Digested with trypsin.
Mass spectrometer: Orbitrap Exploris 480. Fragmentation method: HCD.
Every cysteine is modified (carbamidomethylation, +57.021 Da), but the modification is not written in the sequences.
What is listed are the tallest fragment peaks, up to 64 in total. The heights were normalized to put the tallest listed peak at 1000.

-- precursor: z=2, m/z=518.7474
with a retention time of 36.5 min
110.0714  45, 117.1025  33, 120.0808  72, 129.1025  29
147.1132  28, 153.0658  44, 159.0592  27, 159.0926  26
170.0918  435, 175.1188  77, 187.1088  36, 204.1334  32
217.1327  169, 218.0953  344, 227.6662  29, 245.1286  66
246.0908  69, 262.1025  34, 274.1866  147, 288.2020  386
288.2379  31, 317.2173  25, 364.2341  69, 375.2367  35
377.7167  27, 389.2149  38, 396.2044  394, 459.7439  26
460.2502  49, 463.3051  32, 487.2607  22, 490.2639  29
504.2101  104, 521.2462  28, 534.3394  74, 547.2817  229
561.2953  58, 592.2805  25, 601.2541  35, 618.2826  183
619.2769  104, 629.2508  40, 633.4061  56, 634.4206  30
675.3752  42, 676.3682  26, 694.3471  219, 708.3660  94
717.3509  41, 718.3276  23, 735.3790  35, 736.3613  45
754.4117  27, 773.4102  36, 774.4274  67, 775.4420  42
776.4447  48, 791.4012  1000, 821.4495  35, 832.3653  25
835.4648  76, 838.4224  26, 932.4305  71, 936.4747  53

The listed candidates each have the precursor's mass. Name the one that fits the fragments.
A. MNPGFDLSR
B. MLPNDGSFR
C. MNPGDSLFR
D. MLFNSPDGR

The answer is MNPGFDLSR, option A. The matched b and y ions number 7 for A, 2 for B, 5 for C and 2 for D.

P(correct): 90%
Fragment annotation: [(120.08, "F immonium"), (175.12, "y1"), (218.10, "a2"), (245.13, "y2-17"), (246.09, "b2"), (375.24, "y3"), (396.20, "y7(2+)"), (490.26, "y4"), (694.35, "y6"), (791.40, "y7")]